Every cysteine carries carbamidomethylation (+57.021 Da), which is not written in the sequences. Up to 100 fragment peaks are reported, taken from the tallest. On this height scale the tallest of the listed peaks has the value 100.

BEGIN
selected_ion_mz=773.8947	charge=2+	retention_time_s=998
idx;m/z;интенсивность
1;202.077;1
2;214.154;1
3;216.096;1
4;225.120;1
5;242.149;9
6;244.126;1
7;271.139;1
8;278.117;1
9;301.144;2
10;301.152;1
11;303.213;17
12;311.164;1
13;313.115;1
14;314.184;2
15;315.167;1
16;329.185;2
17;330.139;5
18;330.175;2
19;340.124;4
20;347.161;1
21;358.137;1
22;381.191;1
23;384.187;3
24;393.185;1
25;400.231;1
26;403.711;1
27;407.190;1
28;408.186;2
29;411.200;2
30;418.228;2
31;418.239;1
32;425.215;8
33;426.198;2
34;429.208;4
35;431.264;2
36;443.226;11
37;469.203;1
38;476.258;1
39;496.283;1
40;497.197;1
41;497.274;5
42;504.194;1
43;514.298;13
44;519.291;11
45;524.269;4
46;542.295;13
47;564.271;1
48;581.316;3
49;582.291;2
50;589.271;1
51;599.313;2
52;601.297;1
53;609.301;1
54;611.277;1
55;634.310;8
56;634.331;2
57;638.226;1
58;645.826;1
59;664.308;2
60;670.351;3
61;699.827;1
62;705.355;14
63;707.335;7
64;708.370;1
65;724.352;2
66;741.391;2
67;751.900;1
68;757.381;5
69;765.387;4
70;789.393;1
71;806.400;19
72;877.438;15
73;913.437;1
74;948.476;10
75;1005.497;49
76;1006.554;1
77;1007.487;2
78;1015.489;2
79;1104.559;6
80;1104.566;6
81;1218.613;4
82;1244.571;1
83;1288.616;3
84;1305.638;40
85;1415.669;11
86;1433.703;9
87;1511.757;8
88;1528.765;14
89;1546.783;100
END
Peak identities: 303.213 y2 +KR | 418.239 y3 +D | 519.291 y4 +T | 634.310 y5 +D | 705.355 y6 +A | 806.400 y7 +T | 403.711 y7 2+ | 877.438 y8 +A | 948.476 y9 +A | 1005.497 y10 +G | 1104.566 y11 +V | 1218.613 y12 +N | 1305.638 y13 +S | 1433.703 y14 +Q | 242.149 b2 +IQ | 329.185 b3 +S | 443.226 b4 +N | 542.295 b5 +V | 599.313 b6 +G | 670.351 b7 +A | 741.391 b8 +A | 1244.571 b13 | 400.231 y3-H2O | 601.297 y12-NH3 2+ | 1288.616 y13-NH3 | 1415.669 y14-H2O | 225.120 b2-NH3 | 425.215 b4-H2O | 426.198 b4-NH3 | 582.291 b6-NH3 | 724.352 b8-NH3 | 214.154 a2 | 514.298 a5 | 765.387 parent-NH3 2+ | 1546.783 parent | 271.139 NVG internal | 301.152 SNV internal | 315.167 AATA internal | 330.139 QSN internal | 429.208 QSNV internal
Call: IQSNVGAATADTDKR (99%)
Molecular formula: C62H107N21O25 | Theoretical neutral mass: 1545.7747 Da | Precursor mass error: +0.1 ppm | Intensity explained: 78% | Bond coverage: 13 of 14 | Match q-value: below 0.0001 | From protein: Ferrichrome-iron receptor (CCNA_01856, A0A0H3C999) | Protein positions: 481-495 | Species: Caulobacter vibrioides | Observed mass: 1545.775 Da | Order not fixed by the main ion series: K14-R15

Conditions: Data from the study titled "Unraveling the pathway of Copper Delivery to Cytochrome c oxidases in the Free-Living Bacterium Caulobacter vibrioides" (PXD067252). The biological source of the sample is Caulobacter vibrioides NA1000. The sample: strain: NA1000; material: whole cells. Digestion enzyme: trypsin. Run on timsTOF Pro.